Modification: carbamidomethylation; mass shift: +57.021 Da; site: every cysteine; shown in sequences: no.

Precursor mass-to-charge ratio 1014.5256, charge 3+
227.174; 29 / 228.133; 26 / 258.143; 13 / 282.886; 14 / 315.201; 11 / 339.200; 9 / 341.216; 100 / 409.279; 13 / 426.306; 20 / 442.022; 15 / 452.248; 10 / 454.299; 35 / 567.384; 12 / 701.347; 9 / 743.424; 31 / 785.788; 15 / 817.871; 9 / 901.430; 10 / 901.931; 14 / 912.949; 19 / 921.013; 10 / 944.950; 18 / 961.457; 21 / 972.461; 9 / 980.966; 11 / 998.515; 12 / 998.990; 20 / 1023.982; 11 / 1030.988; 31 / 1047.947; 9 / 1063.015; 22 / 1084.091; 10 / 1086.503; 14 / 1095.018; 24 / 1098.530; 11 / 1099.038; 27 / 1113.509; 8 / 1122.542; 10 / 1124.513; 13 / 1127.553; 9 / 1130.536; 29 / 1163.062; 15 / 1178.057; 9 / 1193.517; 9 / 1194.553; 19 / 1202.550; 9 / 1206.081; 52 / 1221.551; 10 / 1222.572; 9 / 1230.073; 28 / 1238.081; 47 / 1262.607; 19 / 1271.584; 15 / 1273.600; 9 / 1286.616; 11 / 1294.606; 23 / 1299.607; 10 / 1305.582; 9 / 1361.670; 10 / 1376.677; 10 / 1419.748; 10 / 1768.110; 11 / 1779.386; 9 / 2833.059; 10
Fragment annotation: b2 at 227.174, b3 at 341.216, a4 at 426.306, b4 at 454.299, b5 at 567.384, y13²⁺ at 701.347, y7 at 743.424, y17²⁺ at 901.430, y17²⁺ M+1 at 901.931, y18-CH4SO²⁺ at 912.949, y18²⁺ at 944.950, y20-CH4SO²⁺ at 998.990, y20²⁺ at 1030.988, y21-CH4SO²⁺ at 1063.015, y21-NH3²⁺ at 1086.503, y21²⁺ at 1095.018, y22-CH4SO²⁺ at 1098.530, y22-CH4SO²⁺ M+1 at 1099.038, y11-NH3 at 1127.553, y22²⁺ at 1130.536, y23²⁺ at 1194.553, y24-CH4SO²⁺ at 1206.081, y24²⁺ at 1238.081
Assignment: LLNLLSQAQTASGPM[+15.9949]VEQASQDGRGQAVR
Est. probability: 90%
Molecular formula: C125H213N41O45S | Calculated monoisotopic mass: 3040.5360 Da | Precursor error: +6.2 ppm | Matched intensity: 54% | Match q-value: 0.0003 | From protein: Apolipoprotein A-II (apoa2, A0A671WM58) | Protein positions: 77-105 | Organism: Sparus aurata | Precursor neutral mass: 3040.555 Da

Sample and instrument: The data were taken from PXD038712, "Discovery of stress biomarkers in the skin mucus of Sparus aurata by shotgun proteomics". The analysed material came from Sparus aurata. Conditions of this sample: material: skin mucus; treatment: hypoxia. Proteins were proteolysed with trypsin. Measurements were performed with Q Exactive as the instrument.